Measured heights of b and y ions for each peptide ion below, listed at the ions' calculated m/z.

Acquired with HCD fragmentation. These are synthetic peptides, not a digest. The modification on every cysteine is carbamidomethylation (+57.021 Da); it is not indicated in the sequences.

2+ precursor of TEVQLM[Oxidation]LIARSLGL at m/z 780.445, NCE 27
Ion at 132.1019, int. 0.28 [y1]; Ion at 231.0975, int. 0.81 [b2]; Ion at 330.1660, int. 0.32 [b3]; Ion at 458.2245, int. 0.31 [b4]; Ion at 545.3406, int. 0.42 [y5]; Ion at 571.3086, int. 0.26 [b5]; Ion at 586.3288, int. 0.61 [b10++]; Ion at 616.3777, int. 1.00 [y6]
Ion at 629.8448, int. 0.60 [b11++]; Ion at 665.3998, int. 0.28 [y12++]; Ion at 714.8976, int. 0.29 [b13++]; Ion at 729.4617, int. 0.29 [y7]; Ion at 842.5458, int. 0.42 [y8]; Ion at 989.5812, int. 0.67 [y9]; Ion at 1102.6653, int. 0.46 [y10]; Ion at 1230.7239, int. 0.34 [y11]

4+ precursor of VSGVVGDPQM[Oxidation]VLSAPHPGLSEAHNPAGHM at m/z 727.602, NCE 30
Ion at 187.1077, int. 0.13 [b2]; Ion at 244.1292, int. 0.36 [b3]; Ion at 287.1172, int. 0.03 [y2]; Ion at 343.1976, int. 0.56 [b4]; Ion at 344.1387, int. 0.04 [y3]; Ion at 442.2660, int. 0.16 [b5]; Ion at 512.2286, int. 0.22 [y5]; Ion at 608.2933, int. 0.04 [y18+++]
Ion at 614.3144, int. 0.14 [b7]; Ion at 626.2715, int. 0.10 [y6]; Ion at 659.3038, int. 0.32 [y13++]; Ion at 690.3279, int. 0.03 [y20+++]; Ion at 765.3650, int. 1.00 [y22+++]; Ion at 776.3597, int. 0.26 [y15++]; Ion at 803.7073, int. 0.09 [y23+++]; Ion at 811.8782, int. 0.12 [y16++]
Ion at 834.3676, int. 0.05 [y8]; Ion at 855.3943, int. 0.34 [y17++]; Ion at 855.7373, int. 0.13 [y25+++]; Ion at 911.9363, int. 0.44 [y18++]; Ion at 961.4705, int. 0.24 [y19++]; Ion at 1034.9882, int. 0.18 [y20++]; Ion at 1147.5438, int. 0.11 [y22++]; Ion at 1317.6005, int. 0.13 [y13]

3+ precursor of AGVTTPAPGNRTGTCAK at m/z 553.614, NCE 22
Ion at 228.1343, int. 0.06 [b3]; Ion at 329.1819, int. 0.06 [b4]; Ion at 430.2296, int. 0.10 [b5]; Ion at 531.2615, int. 0.04 [y10++]; Ion at 566.7800, int. 0.01 [y11++]; Ion at 615.3064, int. 1.00 [y12++]; Ion at 665.8303, int. 0.28 [y13++]; Ion at 716.3541, int. 0.47 [y14++]
Ion at 765.8883, int. 0.02 [y15++]; Ion at 794.3990, int. 0.01 [y16++]

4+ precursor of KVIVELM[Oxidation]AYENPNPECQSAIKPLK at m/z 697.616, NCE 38
Ion at 147.1128, int. 0.49 [y1]; Ion at 228.1707, int. 0.07 [b2]; Ion at 260.1969, int. 0.09 [y2]; Ion at 341.2547, int. 0.11 [b3]; Ion at 357.2496, int. 1.00 [y3]; Ion at 415.2462, int. 0.17 [b7++]; Ion at 440.3231, int. 0.20 [b4]; Ion at 485.3446, int. 0.38 [y4]
Ion at 522.7972, int. 0.06 [y9++]; Ion at 569.3657, int. 0.37 [b5]; Ion at 598.4286, int. 0.12 [y5]; Ion at 635.8448, int. 0.54 [y11++]; Ion at 682.4498, int. 0.65 [b6]; Ion at 692.8663, int. 0.08 [y12++]; Ion at 741.3927, int. 0.36 [y13++]; Ion at 756.4978, int. 0.22 [y7]
Ion at 829.4852, int. 0.22 [b7]; Ion at 900.5223, int. 0.36 [b8]; Ion at 1044.5870, int. 0.17 [y9]; Ion at 1173.6296, int. 0.07 [y10]; Ion at 1270.6824, int. 0.37 [y11]

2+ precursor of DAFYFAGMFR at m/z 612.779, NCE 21
Ion at 175.1190, int. 0.03 [y1]; Ion at 187.0713, int. 0.17 [b2]; Ion at 322.1874, int. 0.07 [y2]; Ion at 334.1397, int. 0.70 [b3]; Ion at 364.6811, int. 0.01 [y6++]; Ion at 446.2127, int. 0.05 [y7++]; Ion at 453.2278, int. 0.06 [y3]; Ion at 497.2031, int. 0.24 [b4]
Ion at 510.2493, int. 0.41 [y4]; Ion at 519.7469, int. 0.31 [y8++]; Ion at 555.2655, int. 0.01 [y9++]; Ion at 581.2864, int. 0.56 [y5]; Ion at 644.2715, int. 0.12 [b5]; Ion at 715.3086, int. 0.09 [b6]; Ion at 728.3549, int. 1.00 [y6]; Ion at 772.3301, int. 0.02 [b7]
Ion at 891.4182, int. 0.81 [y7]; Ion at 903.3705, int. 0.02 [b8]; Ion at 1038.4866, int. 0.17 [y8]

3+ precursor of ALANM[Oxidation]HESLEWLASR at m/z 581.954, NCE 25
Ion at 175.1190, int. 0.01 [y1]; Ion at 185.1284, int. 0.20 [b2]; Ion at 223.6397, int. 0.01 [y4++]; Ion at 256.1656, int. 0.03 [b3]; Ion at 262.1510, int. 0.04 [y2]; Ion at 316.6794, int. 0.06 [y5++]; Ion at 333.1881, int. 0.26 [y3]; Ion at 370.2085, int. 0.01 [b4]
Ion at 381.2007, int. 0.01 [y6++]; Ion at 392.1763, int. 0.01 [b7++]; Ion at 435.6924, int. 0.03 [b8++]; Ion at 437.7427, int. 0.01 [y7++]; Ion at 446.2722, int. 0.23 [y4]; Ion at 492.2344, int. 0.02 [b9++]; Ion at 556.7557, int. 0.09 [b10++]; Ion at 614.3094, int. 0.03 [y10++]
Ion at 632.3515, int. 0.26 [y5]; Ion at 649.7953, int. 0.07 [b11++]; Ion at 687.8271, int. 0.04 [y11++]; Ion at 706.3373, int. 0.03 [b12++]; Ion at 741.8559, int. 0.01 [b13++]; Ion at 744.8486, int. 0.17 [y12++]; Ion at 761.3940, int. 0.13 [y6]; Ion at 780.3672, int. 1.00 [y13++]
Ion at 783.3454, int. 0.01 [b7]; Ion at 836.9092, int. 0.04 [y14++]; Ion at 870.3774, int. 0.04 [b8]; Ion at 874.4781, int. 0.02 [y7]; Ion at 961.5101, int. 0.03 [y8]; Ion at 983.4615, int. 0.04 [b9]; Ion at 1090.5527, int. 0.01 [y9]; Ion at 1112.5040, int. 0.09 [b10]
Ion at 1227.6117, int. 0.02 [y10]; Ion at 1298.5834, int. 0.02 [b11]

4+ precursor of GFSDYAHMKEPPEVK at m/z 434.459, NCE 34
Ion at 147.1128, int. 0.86 [y1]; Ion at 205.0972, int. 0.24 [b2]; Ion at 246.1812, int. 0.58 [y2]; Ion at 285.1683, int. 0.23 [y5++]; Ion at 375.2238, int. 0.08 [y3]; Ion at 472.2766, int. 0.35 [y4]; Ion at 547.7868, int. 0.28 [y9++]; Ion at 569.3293, int. 1.00 [y5]
Ion at 583.3054, int. 0.22 [y10++]; Ion at 664.8370, int. 0.22 [y11++]; Ion at 698.3719, int. 0.07 [y6]; Ion at 722.3505, int. 0.13 [y12++]; Ion at 826.4669, int. 0.17 [y7]; Ion at 957.5074, int. 0.18 [y8]

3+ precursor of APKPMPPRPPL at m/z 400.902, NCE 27
Ion at 132.1019, int. 0.26 [y1]; Ion at 169.0972, int. 0.08 [b2]; Ion at 326.2074, int. 0.08 [y3]; Ion at 338.7107, int. 0.13 [y6++]; Ion at 438.2496, int. 0.08 [b8++]; Ion at 486.7760, int. 0.11 [b9++]; Ion at 516.8048, int. 0.04 [y9++]; Ion at 525.2853, int. 0.41 [b5]
Ion at 565.3312, int. 0.05 [y10++]; Ion at 579.3613, int. 1.00 [y5]; Ion at 676.4141, int. 0.40 [y6]; Ion at 904.5073, int. 0.10 [y8]

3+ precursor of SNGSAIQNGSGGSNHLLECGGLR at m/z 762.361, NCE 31
Ion at 175.1190, int. 0.32 [y1]; Ion at 202.0822, int. 0.37 [b2]; Ion at 259.1037, int. 0.24 [b3]; Ion at 417.1729, int. 0.13 [b5]; Ion at 562.2766, int. 0.28 [y5]; Ion at 685.3357, int. 0.14 [y13++]; Ion at 691.3192, int. 0.36 [y6]; Ion at 728.8517, int. 0.26 [y14++]
Ion at 757.3624, int. 0.51 [y15++]; Ion at 797.8820, int. 0.14 [b17++]; Ion at 804.4033, int. 0.50 [y7]; Ion at 814.3839, int. 1.00 [y16++]; Ion at 878.4132, int. 0.53 [y17++]; Ion at 917.4873, int. 0.40 [y8]; Ion at 934.9552, int. 0.33 [y18++]; Ion at 970.4738, int. 0.32 [y19++]
Ion at 1042.5005, int. 0.16 [y21++]; Ion at 1168.5891, int. 0.12 [y10]

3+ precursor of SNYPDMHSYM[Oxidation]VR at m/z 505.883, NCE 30
Ion at 175.1190, int. 0.05 [y1]; Ion at 202.0822, int. 0.46 [b2]; Ion at 365.1456, int. 0.05 [b3]; Ion at 404.6922, int. 0.16 [y6++]; Ion at 421.2228, int. 0.01 [y3]; Ion at 470.2124, int. 0.24 [y7++]; Ion at 527.7259, int. 0.24 [y8++]; Ion at 576.2523, int. 1.00 [y9++]
Ion at 584.2861, int. 0.04 [y4]; Ion at 657.7839, int. 0.31 [y10++]; Ion at 671.3181, int. 0.24 [y5]; Ion at 808.3770, int. 0.15 [y6]; Ion at 939.4175, int. 0.06 [y7]; Ion at 1054.4445, int. 0.05 [y8]

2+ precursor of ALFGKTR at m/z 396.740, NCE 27
Ion at 175.1190, int. 0.05 [y1]; Ion at 185.1284, int. 0.25 [b2]; Ion at 276.1666, int. 0.03 [y2]; Ion at 304.6794, int. 0.72 [y5++]; Ion at 361.2214, int. 0.22 [y6++]; Ion at 461.2831, int. 0.44 [y4]; Ion at 608.3515, int. 1.00 [y5]

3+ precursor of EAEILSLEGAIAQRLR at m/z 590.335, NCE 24
Ion at 175.1190, int. 0.01 [y1]; Ion at 201.0870, int. 0.04 [b2]; Ion at 330.1296, int. 0.07 [b3]; Ion at 442.7749, int. 0.04 [y8++]; Ion at 443.2137, int. 0.03 [b4]; Ion at 507.2962, int. 0.08 [y9++]; Ion at 556.2977, int. 0.01 [b5]; Ion at 563.8382, int. 0.15 [y10++]
Ion at 607.3542, int. 0.93 [y11++]; Ion at 663.8962, int. 1.00 [y12++]; Ion at 720.4383, int. 0.25 [y13++]; Ion at 784.9596, int. 0.22 [y14++]; Ion at 820.4781, int. 0.02 [y15++]